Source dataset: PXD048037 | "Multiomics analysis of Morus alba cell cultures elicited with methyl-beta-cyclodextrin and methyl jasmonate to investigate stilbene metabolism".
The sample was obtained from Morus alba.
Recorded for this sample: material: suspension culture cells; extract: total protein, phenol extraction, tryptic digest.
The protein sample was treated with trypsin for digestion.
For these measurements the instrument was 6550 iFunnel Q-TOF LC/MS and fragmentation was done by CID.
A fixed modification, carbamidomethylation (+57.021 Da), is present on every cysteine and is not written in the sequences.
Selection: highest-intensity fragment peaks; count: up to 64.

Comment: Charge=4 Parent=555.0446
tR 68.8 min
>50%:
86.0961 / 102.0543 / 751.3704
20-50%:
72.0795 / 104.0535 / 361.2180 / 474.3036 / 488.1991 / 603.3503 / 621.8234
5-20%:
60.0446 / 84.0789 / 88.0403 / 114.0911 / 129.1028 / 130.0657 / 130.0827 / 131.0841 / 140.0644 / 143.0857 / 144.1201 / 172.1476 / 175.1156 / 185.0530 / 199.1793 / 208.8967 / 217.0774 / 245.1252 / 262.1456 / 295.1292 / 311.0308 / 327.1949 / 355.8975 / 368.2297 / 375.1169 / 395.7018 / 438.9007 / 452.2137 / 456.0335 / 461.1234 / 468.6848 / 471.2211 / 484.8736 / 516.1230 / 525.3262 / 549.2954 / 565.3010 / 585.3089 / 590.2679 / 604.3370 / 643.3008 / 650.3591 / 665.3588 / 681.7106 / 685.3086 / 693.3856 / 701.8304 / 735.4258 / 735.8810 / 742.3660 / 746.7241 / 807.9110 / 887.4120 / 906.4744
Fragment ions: 175.1156 y1, 361.2180 y3, 474.3036 y4, 603.3503 y5, 621.8234 b11++, 751.3704 b14++, 807.9110 b15++, 245.1252 y2-NH3, 185.0530 b2-H2O, 742.3660 b14-H2O++, 60.0446 a1, 72.0795 imm(V), 86.0961 imm(L/I), 88.0403 imm(D), 102.0543 imm(E)
Rank 1: SDKVKDELVLDGSDIELVSR
Estimated confidence: probable
Precursor error: -1.9 ppm
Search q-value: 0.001
Measured neutral mass: 2216.149 Da